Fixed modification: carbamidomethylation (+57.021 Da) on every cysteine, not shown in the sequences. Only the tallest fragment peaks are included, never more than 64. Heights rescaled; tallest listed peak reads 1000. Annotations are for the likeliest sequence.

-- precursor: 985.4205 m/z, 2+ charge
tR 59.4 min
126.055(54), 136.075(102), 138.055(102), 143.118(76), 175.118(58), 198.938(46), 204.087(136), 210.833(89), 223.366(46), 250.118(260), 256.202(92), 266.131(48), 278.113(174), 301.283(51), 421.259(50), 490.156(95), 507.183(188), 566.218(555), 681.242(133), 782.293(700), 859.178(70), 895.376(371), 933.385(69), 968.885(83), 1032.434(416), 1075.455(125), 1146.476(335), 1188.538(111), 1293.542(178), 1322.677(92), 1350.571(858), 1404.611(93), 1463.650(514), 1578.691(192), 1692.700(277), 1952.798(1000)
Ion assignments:
136.08 imm Y
175.12 y1
250.12 a2
278.11 b2
490.16 b4-NH3
507.18 b4
566.22 y4
681.24 y5
782.29 y6
895.38 y7
1032.43 y8
1075.46 b9
1146.48 y9
1188.54 b10
1293.54 y10
1350.57 y11
1404.61 b12
1463.65 y12
1578.69 y13
1692.70 y14
What it could be:
* NYNDLGFNHITDACCR	secure
PTMs: only the fixed ones
Elemental formula: C81H120N26O28S2
Calculated monoisotopic mass: 1968.8207 Da
Mass error: +2.9 ppm
Intensity explained: 73%
Bond coverage: 12 of 15
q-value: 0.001
Protein: Phospholipase A2 (LOC724436, A0A7M7LKE8)
Organism: Apis mellifera
Precursor neutral mass: 1968.826 Da
Stretches of unproven order: N1-Y2, A13-C15

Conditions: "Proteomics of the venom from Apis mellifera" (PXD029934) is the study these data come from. Sampled organism(s): Apis mellifera. Sample conditions: material: crude venom. The sample was digested using trypsin. For these measurements the instrument was Q Exactive HF-X.